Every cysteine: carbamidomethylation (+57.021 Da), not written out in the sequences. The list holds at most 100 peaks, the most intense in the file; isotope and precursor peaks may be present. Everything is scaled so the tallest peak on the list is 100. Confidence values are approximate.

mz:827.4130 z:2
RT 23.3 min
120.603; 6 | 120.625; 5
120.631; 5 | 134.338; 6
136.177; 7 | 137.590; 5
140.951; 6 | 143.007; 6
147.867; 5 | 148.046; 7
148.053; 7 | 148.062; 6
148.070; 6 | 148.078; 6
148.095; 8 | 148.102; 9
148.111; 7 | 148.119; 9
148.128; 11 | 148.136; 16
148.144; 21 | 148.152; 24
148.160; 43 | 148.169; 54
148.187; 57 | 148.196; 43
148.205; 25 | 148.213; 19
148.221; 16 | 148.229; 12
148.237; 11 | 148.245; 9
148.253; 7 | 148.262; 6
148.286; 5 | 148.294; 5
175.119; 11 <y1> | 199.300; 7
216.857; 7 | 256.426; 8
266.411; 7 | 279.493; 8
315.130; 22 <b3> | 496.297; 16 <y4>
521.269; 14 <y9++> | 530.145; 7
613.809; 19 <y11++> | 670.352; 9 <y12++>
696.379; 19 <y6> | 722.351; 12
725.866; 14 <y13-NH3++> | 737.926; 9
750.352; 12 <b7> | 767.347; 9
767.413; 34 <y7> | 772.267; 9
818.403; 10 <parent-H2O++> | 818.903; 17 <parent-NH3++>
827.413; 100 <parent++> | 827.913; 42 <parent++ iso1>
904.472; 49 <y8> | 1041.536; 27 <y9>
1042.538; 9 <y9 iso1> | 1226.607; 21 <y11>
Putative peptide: ADQLGQHHAAEHALR
Confidence in the match: very high
Chemical formula: C69H108N26O22 | Theoretical neutral mass: 1652.8131 Da | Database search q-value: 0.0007

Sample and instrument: The sample was digested using trypsin. Data acquired on Orbitrap Fusion.